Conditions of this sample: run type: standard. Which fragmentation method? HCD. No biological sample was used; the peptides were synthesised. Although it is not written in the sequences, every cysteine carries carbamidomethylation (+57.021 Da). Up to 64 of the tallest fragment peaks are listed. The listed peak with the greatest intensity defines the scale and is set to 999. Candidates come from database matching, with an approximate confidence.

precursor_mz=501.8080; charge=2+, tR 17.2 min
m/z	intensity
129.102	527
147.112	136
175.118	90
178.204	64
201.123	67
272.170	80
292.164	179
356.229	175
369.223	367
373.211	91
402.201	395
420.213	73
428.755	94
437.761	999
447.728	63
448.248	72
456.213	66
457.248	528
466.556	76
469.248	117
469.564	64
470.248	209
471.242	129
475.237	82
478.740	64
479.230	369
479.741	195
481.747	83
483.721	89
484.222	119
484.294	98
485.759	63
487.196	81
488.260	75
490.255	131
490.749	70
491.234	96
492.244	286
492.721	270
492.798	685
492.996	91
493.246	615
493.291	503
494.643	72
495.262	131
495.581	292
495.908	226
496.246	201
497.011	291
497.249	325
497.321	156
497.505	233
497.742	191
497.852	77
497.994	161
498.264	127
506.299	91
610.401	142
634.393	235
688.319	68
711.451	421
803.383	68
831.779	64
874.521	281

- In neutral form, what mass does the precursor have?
  1001.601 Da, calculated as (m/z − 1.00728) × 2.

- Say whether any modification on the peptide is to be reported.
  No, nothing to report.

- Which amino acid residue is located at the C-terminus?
  R, arginine.

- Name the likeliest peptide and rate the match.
  1. KYTIKPPR: 0.99

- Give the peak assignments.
  175.12  y(1)
272.17  y(2)
369.22  y(3)
497.32  y(4)
610.40  y(5)
711.45  y(6)
356.23  y(6)^2
874.52  y(7)
437.76  y(7)^2
292.16  b(2)
506.30  b(4)
634.39  b(5)
428.76  y(7)-H2O^2
492.80  precursor-H2O^2
493.29  precursor-NH3^2